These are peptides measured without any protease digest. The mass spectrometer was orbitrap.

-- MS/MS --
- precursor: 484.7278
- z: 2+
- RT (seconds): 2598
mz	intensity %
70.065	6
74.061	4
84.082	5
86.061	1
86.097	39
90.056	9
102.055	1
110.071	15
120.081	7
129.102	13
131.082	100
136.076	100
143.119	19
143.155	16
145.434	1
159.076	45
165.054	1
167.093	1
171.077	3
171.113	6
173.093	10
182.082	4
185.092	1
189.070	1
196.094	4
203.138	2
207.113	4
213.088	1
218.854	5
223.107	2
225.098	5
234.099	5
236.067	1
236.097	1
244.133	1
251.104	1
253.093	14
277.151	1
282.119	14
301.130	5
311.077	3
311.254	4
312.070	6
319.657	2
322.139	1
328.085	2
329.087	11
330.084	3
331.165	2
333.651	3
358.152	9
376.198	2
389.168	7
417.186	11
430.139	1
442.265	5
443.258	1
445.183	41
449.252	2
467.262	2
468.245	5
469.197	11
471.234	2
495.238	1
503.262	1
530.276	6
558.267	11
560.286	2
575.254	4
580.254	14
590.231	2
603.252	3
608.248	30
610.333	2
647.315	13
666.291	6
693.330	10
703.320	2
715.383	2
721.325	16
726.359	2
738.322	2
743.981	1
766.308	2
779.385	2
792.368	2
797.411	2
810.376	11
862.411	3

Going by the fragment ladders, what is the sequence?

At charge 2+, a precursor m/z of 484.7278 gives a neutral mass of 967.441 Da.

From the C-terminus, the y series, with water plus one proton (19.018) as its origin:
y1 90.056: +71.038 = A
y2 203.138: +113.082 = L/I
y4 503.262: +300.124 = a gap that may be H + Y, or N + W (this step gives no order)
y5 560.286: +57.024 = G
y6 647.315: +87.029 = S
y7 810.376: +163.061 = Y
Final y -> MH+: 158.07 = a gap that may be A + S, or G + T (this step gives no order)

b-ion series, N-terminus onward, starting at 1.007 (a proton):
b2 159.076: +158.069 = a gap that may be A + S, or G + T (this step gives no order)
b3 322.139: +163.063 = Y
b? 603.252: +281.113 = a gap that this step does not resolve
b? 766.308: +163.056 = Y
Step from the last b ion to MH+ less water: 184.13 = a gap that may be A + L/I (this step gives no order)

From b 603.252, y 503.262 and the neutral mass: 137.06 = H

What the steps support is <gap 158.069>YSGHYLA; they leave the rest open. L = Leu or Ile.

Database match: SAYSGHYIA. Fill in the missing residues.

The gap of 158.069 is SA, calculated 158.069.
Total: 967.440 Da calculated, 967.441 Da from the precursor.

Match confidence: 99%
Peak assignments:
86.097  Imm-L/I
90.056  y1
110.071  Imm-H
131.082  a2
136.076  Imm-Y
159.076  b2
203.138  y2
223.107  internal YS-CO
251.104  internal YS
282.119  internal SGH
301.130  internal HY
322.139  b3
358.152  internal GHY
445.183  internal YSGH
471.234  internal GHYI
503.262  y4
560.286  y5
575.254  a6
603.252  b6
647.315  y6
738.322  a7
766.308  b7
792.368  y7-H2O
810.376  y7